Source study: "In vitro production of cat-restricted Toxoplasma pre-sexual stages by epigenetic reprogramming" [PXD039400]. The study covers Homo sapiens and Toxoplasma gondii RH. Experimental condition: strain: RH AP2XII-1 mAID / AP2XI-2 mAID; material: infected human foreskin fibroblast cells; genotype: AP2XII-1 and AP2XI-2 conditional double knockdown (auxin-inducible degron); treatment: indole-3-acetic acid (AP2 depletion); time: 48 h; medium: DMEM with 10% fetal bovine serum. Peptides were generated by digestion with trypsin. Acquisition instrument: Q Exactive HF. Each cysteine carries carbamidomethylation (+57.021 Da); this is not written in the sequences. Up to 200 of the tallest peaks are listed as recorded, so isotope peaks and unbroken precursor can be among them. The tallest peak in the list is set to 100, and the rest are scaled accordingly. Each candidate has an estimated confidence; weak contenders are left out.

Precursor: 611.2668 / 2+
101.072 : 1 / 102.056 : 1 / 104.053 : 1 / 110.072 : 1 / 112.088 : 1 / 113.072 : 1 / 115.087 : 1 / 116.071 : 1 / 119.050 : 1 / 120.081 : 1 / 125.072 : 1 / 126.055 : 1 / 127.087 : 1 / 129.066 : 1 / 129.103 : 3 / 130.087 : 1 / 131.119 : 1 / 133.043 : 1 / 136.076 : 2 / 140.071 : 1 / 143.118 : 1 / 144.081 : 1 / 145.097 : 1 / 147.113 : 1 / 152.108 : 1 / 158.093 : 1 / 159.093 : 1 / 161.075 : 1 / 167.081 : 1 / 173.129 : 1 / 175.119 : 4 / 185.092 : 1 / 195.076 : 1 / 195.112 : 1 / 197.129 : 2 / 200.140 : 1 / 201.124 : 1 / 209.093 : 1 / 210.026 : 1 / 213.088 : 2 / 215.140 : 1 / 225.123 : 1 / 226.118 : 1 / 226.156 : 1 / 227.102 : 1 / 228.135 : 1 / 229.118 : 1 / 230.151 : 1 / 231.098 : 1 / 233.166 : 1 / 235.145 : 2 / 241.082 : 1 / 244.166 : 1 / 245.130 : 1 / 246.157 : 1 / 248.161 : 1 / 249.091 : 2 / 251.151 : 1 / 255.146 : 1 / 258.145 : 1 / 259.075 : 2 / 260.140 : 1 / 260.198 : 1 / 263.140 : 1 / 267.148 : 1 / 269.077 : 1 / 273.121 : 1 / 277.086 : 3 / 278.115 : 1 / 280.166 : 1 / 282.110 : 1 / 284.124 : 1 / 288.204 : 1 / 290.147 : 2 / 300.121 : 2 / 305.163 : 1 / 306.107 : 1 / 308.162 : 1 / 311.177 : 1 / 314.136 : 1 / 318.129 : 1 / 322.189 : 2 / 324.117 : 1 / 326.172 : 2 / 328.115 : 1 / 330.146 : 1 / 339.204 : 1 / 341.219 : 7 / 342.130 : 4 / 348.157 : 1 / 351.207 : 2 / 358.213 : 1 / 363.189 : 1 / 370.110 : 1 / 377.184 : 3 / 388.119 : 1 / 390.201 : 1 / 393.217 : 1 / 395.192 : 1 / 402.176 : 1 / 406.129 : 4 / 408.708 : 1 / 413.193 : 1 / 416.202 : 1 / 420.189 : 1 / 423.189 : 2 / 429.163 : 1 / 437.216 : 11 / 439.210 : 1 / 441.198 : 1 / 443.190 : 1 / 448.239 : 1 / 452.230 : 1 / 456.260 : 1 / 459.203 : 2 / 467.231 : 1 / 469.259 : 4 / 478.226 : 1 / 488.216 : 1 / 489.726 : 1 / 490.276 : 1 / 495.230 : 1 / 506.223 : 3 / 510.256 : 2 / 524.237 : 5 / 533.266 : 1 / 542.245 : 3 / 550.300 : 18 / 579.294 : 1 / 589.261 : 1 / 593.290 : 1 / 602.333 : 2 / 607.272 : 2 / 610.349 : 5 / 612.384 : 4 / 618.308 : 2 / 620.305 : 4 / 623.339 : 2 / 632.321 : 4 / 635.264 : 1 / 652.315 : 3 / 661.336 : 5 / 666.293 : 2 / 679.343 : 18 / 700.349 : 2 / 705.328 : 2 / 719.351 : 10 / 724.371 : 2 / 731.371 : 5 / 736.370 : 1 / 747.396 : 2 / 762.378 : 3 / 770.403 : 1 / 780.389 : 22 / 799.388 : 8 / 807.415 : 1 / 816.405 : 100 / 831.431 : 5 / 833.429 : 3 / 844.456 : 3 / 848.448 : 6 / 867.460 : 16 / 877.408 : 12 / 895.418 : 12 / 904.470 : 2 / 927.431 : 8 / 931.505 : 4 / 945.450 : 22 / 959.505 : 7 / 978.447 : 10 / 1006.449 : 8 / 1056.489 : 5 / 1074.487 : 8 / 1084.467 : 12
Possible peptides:
  M(+15.99)EEPSYFFR | 99%
Modifications: oxidation on M1 | Elemental formula: C56H76N12O17S | Theoretical neutral mass: 1220.5172 Da | Mass error: +1.5 ppm | Cleavages seen: 8 of 8 | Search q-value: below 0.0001 | Measured neutral mass: 1220.519 Da
Annotated peaks: 816.41 y(6), 945.45 y(7), 719.35 y(5), 1074.49 y(8), 927.43 y(7)-H2O, 1056.49 y(8)-H2O, 175.12 y(1), 342.13 b(3)-CH4SO, 632.32 y(4), 406.13 b(3), 469.26 y(3), 277.09 b(2), 136.08 immonium Y, 249.09 a(2), 259.08 b(2)-H2O, 322.19 y(2), 213.09 b(2)-CH4SO, 314.14 internal-EPS, 185.09 internal-PS, 120.08 immonium F, 452.23 y(3)-NH3, 305.16 y(2)-NH3, 348.16 internal-PSY, 388.12 b(3)-H2O, 408.71 y(6)^2, 330.15 internal-PSY-H2O, 167.08 internal-PS-H2O, 158.09 y(1)-NH3, 209.09 internal-EP-H2O, 227.10 internal-EP, 102.06 immonium E, 112.09 immonium R-NH3, 104.05 immonium M
Probably mixed in: VYNIEFNPPK (2+), giving 147.11 y(1), 244.17 y(2), 263.14 b(2), 341.22 y(3), 377.18 b(3), 602.33 y(5), 731.37 y(6), 844.46 y(7)